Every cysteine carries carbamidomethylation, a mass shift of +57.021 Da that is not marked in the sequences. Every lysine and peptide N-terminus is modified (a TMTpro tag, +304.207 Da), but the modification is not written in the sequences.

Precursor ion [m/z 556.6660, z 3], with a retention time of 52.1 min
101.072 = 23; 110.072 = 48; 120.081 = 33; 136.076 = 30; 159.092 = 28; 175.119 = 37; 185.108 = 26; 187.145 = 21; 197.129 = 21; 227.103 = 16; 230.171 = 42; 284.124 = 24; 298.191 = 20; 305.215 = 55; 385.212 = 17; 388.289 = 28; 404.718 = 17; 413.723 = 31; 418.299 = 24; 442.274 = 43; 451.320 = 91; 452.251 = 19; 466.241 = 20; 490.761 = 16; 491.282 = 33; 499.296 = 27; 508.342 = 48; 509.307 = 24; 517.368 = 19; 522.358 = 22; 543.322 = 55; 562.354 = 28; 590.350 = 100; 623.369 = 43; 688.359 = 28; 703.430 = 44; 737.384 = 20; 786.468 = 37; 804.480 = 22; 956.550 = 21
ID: EGVITIQDGK 0.99
Mods: only the fixed ones | Calculated monoisotopic mass: 1666.9751 Da | Mass error: +0.7 ppm | Explained intensity: 40% | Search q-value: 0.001 | Order taken from the database: E1-G2, I6-Q7
Identified fragments:
b3 590.350
y1 451.320
cleaved tag 305.215
y2 508.342
b4 703.430
y3 623.369
b5-H2O 786.468
b2 491.282
a3 562.354
imm. Q 101.072
b5 804.480

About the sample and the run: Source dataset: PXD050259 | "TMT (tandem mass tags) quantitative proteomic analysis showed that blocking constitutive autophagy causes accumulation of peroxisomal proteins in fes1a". The analysed material came from Arabidopsis thaliana. The sample: material: seedlings; medium: MS solid medium. The peptides result from digestion with trypsin. The mass spectrometer used was Q Exactive HF, with HCD as the fragmentation method.